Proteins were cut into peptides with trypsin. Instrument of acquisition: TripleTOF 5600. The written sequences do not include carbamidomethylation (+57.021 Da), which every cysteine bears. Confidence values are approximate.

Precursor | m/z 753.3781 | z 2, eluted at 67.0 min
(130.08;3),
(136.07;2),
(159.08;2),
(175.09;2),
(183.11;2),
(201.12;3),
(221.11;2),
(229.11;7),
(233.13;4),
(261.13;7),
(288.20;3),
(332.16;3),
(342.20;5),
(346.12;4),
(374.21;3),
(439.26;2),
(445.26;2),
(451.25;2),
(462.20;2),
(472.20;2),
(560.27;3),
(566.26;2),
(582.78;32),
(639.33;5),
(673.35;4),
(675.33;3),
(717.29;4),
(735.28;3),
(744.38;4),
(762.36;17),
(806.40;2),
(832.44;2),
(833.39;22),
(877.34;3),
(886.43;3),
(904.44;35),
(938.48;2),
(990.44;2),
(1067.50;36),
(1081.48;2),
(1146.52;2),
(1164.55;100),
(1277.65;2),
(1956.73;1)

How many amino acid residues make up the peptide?
The peptide is 13 residues long.

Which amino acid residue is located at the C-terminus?
R (arginine).

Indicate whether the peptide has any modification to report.
The answer is no.

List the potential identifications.
IDIPYAASEEELR (prob. 99%)

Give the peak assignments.
201.12 a2
233.13 internal PY-CO
261.13 internal PY
288.20 y2
342.20 b3
374.21 internal IPY
439.26 b4
582.78 y10^2
639.33 y11^2
673.35 b6
675.33 y5
744.38 b7
762.36 y6
833.39 y7
886.43 y8-H2O
904.44 y8
1067.50 y9
1164.55 y10
1277.65 y11

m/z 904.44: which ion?
That's y8 at m/z 904.44, in other words the last 8 residues (AASEEELR), charge 1+.